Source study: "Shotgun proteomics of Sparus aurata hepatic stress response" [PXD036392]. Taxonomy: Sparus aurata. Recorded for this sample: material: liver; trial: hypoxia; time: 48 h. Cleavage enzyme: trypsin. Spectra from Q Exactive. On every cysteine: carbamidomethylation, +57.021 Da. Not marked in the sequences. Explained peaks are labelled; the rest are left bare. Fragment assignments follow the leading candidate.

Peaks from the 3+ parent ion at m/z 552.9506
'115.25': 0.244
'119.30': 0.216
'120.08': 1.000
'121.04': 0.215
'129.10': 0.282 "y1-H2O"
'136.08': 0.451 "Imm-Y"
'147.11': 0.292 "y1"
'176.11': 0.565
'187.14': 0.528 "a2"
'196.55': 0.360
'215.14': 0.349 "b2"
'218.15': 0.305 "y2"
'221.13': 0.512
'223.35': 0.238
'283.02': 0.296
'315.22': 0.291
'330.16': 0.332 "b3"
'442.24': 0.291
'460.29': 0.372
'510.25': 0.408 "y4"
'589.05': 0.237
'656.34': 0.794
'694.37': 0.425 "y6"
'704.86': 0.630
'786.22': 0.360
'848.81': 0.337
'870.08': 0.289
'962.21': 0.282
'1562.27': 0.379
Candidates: {"TIDYLEEVAIEYAK": "90%"}
PTMs: none
Error: +0.3 ppm
Bonds covered: 6 of 13
Precursor neutral mass: 1655.830 Da